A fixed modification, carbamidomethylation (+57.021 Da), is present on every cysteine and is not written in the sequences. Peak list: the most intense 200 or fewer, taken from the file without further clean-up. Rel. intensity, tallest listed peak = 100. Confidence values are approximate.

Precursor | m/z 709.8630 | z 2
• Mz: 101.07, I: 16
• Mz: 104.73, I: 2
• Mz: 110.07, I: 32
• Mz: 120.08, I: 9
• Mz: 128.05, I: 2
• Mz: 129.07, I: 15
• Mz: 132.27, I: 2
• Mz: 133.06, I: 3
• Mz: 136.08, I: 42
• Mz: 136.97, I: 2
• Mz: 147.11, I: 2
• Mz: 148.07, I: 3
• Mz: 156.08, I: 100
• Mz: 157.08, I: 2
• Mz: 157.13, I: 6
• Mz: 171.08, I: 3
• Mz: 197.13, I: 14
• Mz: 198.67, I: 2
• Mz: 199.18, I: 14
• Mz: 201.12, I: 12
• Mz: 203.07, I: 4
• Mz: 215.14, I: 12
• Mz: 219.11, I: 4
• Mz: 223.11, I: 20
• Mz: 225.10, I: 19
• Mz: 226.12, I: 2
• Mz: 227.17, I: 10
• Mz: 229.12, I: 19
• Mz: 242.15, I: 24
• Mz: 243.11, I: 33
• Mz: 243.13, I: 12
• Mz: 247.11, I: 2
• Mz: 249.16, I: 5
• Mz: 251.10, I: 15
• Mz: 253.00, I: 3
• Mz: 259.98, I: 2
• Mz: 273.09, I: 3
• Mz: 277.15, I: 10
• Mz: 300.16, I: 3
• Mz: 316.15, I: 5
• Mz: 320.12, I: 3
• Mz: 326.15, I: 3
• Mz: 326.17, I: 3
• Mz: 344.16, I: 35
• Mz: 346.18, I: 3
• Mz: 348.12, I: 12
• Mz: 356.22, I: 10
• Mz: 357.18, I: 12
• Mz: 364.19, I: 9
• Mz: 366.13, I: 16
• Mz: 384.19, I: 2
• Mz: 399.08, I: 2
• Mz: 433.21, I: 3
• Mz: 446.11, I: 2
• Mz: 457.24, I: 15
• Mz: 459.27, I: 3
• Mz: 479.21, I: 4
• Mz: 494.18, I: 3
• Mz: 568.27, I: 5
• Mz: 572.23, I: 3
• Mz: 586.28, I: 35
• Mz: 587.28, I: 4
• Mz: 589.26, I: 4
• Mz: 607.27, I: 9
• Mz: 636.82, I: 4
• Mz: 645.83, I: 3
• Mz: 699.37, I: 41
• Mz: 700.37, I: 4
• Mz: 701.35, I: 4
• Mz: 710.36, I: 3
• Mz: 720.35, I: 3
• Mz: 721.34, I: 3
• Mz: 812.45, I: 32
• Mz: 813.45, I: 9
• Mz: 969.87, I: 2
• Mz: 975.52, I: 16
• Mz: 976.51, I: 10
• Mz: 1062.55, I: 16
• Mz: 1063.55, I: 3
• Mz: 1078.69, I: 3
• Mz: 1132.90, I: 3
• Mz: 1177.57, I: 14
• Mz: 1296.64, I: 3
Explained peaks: 156.08 y1+ +H, 243.11 y2+ +S, 344.16 y3+ +T, 457.24 y4+ +I, 586.28 y5+ +E, 699.37 y6+ +I, 812.45 y7+ +L, 975.52 y8+ +Y, 1062.55 y9+ +S, 1177.57 y10+ +D, 645.83 y11++ +L, 129.07 b2+ +GA, 242.15 b3+ +L, 357.18 b4+ +D, 607.27 b6+ +SY, 720.35 b7+ +L, 225.10 y2-H2O+, 326.15 y3-H2O+, 568.27 y5-H2O+, 636.82 y11-H2O++, 589.26 b6-H2O+, 101.07 a2+, 197.13 int IT-H2O, 199.18 int LI-CO, 201.12 int LD-CO, 203.07 int DS, 215.14 int IT, 223.11 int SY-CO, 227.17 int LI, 229.12 int LD, 243.13 int IE, 249.16 int YL-CO, 251.10 int SY, 277.15 int YL, 300.16 int ALD, 316.15 int LDS, 346.18 int SYL-H2O, 348.12 int DSY-H2O, 356.22 int LIE, 364.19 int SYL, 366.13 int DSY, 479.21 int LDSY, 110.07 imm(H), 136.08 imm(Y), 157.08 y1+ isotope, 587.28 y5+ isotope, 700.37 y6+ isotope, 813.45 y7+ isotope, 976.51 y8+ isotope, 1063.55 y9+ isotope
Leading candidate: GALDSYLIEITSH
Confidence: 0.99
Also possible: -
Elemental formula: C63H99N15O22
Theoretical neutral mass: 1417.7089 Da
Mass error: +1.8 ppm
Intensity explained: 89%
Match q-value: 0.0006
Protein: 6-phosphogluconate dehydrogenase, decarboxylating (Bm13964, A0A1I9G2L1)
Organism: Brugia malayi
Measured neutral mass: 1417.711 Da
Residues whose order the peaks leave open: G1-A2

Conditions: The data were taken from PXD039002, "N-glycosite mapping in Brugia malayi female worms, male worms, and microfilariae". The sample was sourced from Brugia malayi. Enzyme used for proteolysis: trypsin. Recorded with HCD fragmentation (instrument: Q Exactive).